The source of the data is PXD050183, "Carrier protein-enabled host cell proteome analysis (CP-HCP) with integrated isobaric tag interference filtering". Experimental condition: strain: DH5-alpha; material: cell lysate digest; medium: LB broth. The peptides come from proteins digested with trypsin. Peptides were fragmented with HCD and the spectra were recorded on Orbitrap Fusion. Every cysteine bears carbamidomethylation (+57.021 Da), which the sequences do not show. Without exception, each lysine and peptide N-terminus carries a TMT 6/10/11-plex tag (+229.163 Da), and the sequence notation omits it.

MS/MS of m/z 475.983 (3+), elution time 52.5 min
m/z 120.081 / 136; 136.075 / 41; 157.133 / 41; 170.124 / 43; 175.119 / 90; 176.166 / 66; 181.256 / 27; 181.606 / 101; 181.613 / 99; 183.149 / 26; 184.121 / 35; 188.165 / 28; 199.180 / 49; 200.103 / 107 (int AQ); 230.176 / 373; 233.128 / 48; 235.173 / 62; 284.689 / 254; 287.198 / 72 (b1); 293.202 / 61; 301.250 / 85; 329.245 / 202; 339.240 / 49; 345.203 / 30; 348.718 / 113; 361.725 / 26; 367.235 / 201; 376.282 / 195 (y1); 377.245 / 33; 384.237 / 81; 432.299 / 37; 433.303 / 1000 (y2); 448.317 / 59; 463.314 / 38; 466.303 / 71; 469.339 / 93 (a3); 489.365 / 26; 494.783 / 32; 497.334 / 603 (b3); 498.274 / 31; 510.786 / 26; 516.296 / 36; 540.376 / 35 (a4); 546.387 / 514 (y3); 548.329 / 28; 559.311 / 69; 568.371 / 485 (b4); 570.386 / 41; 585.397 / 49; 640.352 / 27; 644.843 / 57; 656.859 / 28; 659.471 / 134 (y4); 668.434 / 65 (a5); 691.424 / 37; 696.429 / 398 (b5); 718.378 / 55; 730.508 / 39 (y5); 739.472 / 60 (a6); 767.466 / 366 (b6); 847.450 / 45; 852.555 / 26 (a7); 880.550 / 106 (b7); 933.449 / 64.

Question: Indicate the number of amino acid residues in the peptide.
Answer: 10 amino acid residues.

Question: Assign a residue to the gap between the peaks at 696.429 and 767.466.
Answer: Spacing 71.037 -> alanine (A), residue mass 71.037.

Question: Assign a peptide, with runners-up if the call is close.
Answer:
#1 GPIAQALIGK - 99%

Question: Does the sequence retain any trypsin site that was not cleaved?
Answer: Zero missed sites.